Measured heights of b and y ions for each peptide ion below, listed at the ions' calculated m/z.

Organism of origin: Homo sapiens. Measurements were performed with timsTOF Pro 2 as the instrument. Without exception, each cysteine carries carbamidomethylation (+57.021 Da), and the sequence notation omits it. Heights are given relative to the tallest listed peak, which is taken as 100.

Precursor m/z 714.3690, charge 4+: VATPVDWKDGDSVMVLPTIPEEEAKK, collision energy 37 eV
830.425(100) <y7>
1141.610(65) <y10>
604.330(65) <y5>
677.385(48) <y12++>
592.783(44) <b11++>
1254.694(44) <y11>
415.716(43) <y7++>
627.851(40) <y11++>
272.160(38) <b3>
522.782(38) <y9++>
1342.678(37) <y24++>
583.309(37) <b6>
685.833(36) <b13++>
769.388(34) <b7>
742.905(33) <y13++>
571.309(33) <y10++>
800.887(32) <b15++>
751.353(30) <b14++>
475.287(27) <y4>
636.299(25) <b12++>
733.373(25) <y6>
979.493(24) <y18++>
346.245(23) <y3>
1012.510(21) <b9>
1044.557(20) <y9>
1484.803(15) <y13>
897.483(14) <b8>
1501.699(14) <b14>
1043.540(7) <y19++>
943.509(7) <y8>
472.258(4) <y8++>
893.469(3) <y16++>

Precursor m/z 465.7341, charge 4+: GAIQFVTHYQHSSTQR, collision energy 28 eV
358.178(100) <y6++>
573.291(100) <b10++>
503.739(79) <y8++>
491.257(77) <y4>
622.792(76) <y10++>
809.890(69) <y13++>
745.860(66) <y12++>
289.648(60) <y5++>
572.268(60) <y9++>
672.326(49) <y11++>
242.150(45) <b3>
404.225(44) <y3>
578.289(39) <y5>
1006.470(39) <y8>
843.407(36) <y7>
1143.529(34) <y9>
843.405(28) <b15++>
1244.577(23) <y10>
715.348(13) <y6>
1343.645(6) <y11>

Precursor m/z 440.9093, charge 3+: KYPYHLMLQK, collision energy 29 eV
345.174(100) <b5++>
466.755(99) <y7++>
552.282(89) <b4>
632.380(73) <y5>
515.281(63) <y8++>
596.813(63) <y9++>
519.296(49) <y4>
388.255(42) <y3>
802.425(41) <b6>
769.439(39) <y6>
932.502(36) <y7>
689.341(23) <b5>
1029.555(6) <y8>

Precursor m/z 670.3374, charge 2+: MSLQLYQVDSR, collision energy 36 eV
767.368(100) <y6>
604.305(86) <y5>
880.452(48) <y7>
963.497(28) <b8>
1208.627(26) <y10>
1008.511(24) <y8>
1121.595(23) <y9>
262.151(22) <y2>
377.178(21) <y3>
460.222(20) <b4>
864.428(19) <b7>
573.307(15) <b5>
736.370(12) <b6>
476.246(12) <y4>
332.164(9) <b3>

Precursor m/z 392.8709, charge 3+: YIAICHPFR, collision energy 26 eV
716.330(100) <y5>
419.240(77) <y3>
358.668(69) <y5++>
900.451(56) <y7>
758.365(47) <b6>
322.187(46) <y2>
450.729(43) <y7++>
829.414(41) <y6>
556.299(34) <y4>
507.271(30) <y8++>

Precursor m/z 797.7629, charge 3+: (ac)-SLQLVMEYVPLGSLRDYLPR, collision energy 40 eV
954.506(100) <y16++>
1011.048(66) <y17++>
484.277(64) <b4>
371.193(58) <b3>
583.345(51) <b5>
904.972(46) <y15++>
1060.558(34) <b18++>
1004.016(17) <b17++>